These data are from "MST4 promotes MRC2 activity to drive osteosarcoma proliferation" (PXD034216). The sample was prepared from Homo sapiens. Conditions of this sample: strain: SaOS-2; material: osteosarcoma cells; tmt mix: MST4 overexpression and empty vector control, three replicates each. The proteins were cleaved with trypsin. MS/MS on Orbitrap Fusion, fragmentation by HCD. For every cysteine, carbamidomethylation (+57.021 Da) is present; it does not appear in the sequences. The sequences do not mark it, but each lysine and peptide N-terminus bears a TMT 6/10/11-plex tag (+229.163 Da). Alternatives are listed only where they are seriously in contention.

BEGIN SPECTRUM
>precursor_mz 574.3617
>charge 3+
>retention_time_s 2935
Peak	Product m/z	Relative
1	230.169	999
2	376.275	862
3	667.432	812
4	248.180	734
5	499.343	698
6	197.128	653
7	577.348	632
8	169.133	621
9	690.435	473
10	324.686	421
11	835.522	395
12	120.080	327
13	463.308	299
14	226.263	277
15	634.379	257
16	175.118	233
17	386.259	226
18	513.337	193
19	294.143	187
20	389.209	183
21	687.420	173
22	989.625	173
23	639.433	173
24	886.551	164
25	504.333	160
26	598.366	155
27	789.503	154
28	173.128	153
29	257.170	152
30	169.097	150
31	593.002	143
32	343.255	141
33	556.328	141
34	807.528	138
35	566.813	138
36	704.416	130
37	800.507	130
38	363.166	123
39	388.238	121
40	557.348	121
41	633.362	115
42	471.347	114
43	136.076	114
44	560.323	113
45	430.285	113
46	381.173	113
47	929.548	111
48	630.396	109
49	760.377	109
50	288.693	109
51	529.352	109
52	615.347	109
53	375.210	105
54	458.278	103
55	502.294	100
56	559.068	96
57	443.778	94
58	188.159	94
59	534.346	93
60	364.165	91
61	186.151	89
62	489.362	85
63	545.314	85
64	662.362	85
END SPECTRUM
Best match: VGLPAPAPVINSK (99%)
Elemental formula: C74[13C]8H139N17[15N]2O20
Calculated mass: 1720.0653 Da
Bond coverage: 9 of 12
Precursor neutral mass: 1720.063 Da
Order not shown by the fragments: V1-G2, P4-A5, P6-A7
Peak assignments: whole tag (230.17), y1 (376.28), b5 (667.43), b3 (499.34), y3 (577.35), y4 (690.44), b7 (835.52), y2 (463.31), b2 (386.26), a5 (639.43), y6 (886.55), y5 (789.50), a7 (807.53), a3 (471.35), y3-NH3 (560.32), y6++ (443.78)